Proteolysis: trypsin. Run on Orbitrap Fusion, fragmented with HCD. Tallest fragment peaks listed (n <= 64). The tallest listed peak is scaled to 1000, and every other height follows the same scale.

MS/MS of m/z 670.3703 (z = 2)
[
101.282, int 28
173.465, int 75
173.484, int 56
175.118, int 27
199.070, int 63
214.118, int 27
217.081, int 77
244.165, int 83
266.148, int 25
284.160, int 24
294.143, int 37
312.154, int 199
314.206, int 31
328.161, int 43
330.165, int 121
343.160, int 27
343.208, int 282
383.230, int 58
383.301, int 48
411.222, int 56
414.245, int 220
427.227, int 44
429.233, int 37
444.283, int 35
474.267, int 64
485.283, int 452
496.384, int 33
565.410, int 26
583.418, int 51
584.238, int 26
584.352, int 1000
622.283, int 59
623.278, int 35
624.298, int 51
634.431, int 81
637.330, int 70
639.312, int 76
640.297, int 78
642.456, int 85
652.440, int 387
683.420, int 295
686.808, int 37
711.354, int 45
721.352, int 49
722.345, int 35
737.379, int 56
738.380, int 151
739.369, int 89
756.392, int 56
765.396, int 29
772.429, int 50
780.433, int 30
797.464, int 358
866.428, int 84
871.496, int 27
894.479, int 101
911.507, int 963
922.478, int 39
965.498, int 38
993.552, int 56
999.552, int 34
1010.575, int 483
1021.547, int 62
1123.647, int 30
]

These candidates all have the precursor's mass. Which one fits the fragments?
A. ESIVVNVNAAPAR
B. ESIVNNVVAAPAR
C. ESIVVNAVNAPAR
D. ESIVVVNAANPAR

(B)
Matched b and y fragment ions: 10 for A, 14 for B, 9 for C and 8 for D.

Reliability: confident, 99%
Fragment ions: 175.118 y1, 199.070 b2-H2O, 214.118 internal VN, 217.081 b2, 312.154 b3-H2O, 328.161 internal VNN, 330.165 b3, 343.208 y3, 411.222 b4-H2O, 414.245 y4, 427.227 internal VNNV, 429.233 b4, 485.283 y5, 584.352 y6, 639.312 b6-H2O, 640.297 b6-NH3, 683.420 y7, 738.380 b7-H2O, 739.369 b7-NH3, 756.392 b7, 780.433 y8-NH3, 797.464 y8, 894.479 y9-NH3, 911.507 y9, 993.552 y10-NH3, 1010.575 y10, 1123.647 y11